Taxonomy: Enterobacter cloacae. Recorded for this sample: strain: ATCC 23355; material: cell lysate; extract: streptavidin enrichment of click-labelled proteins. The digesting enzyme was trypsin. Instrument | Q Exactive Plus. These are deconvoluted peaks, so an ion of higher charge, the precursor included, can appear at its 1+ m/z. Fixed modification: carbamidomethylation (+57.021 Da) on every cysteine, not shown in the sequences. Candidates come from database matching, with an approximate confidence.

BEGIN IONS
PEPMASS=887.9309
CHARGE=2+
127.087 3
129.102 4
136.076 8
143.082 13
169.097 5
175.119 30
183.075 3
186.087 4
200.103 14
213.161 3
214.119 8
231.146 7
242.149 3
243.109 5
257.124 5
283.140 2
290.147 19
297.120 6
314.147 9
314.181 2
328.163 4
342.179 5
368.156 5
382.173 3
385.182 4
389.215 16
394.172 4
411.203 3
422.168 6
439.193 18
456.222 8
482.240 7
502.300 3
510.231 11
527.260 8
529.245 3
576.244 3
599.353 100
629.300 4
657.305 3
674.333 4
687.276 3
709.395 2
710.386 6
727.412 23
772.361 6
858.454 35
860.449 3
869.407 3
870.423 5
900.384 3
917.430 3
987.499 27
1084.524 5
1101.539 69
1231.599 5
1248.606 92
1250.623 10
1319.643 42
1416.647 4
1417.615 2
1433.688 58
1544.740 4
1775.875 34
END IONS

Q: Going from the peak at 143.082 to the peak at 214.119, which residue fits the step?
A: The gap amounts to 71.037; the matching residue is alanine (A) at residue mass 71.037.

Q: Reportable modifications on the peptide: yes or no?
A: Nope.

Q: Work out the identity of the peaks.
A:
175.119 → y1
290.147 → y2
389.215 → y3
502.300 → y4
599.353 → y5
727.412 → y6
858.454 → y7
987.499 → y8
1101.539 → y9
1248.606 → y10
1319.643 → y11
1433.688 → y12
143.082 → b2
214.119 → b3
342.179 → b4
456.222 → b5
527.260 → b6
674.333 → b7
709.395 → y6-H2O
710.386 → y6-NH3
439.193 → b5-NH3
510.231 → b6-NH3
657.305 → b7-NH3
900.384 → b9-NH3
314.181 → a4
186.087 → int. NA
200.103 → int. AQ
213.161 → int. IV
243.109 → int. QN
314.147 → int. AQN
385.182 → int. AAQN

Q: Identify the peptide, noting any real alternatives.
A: AAAQNAFNEMQPIVDR
Est. probability: 0.99

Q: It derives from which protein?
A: Small ribosomal subunit protein bS20 (rpsT, A0A0M2GAQ6), residues 45 to 60.

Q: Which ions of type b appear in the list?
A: b2, b3, b4, b5, b6 and b7.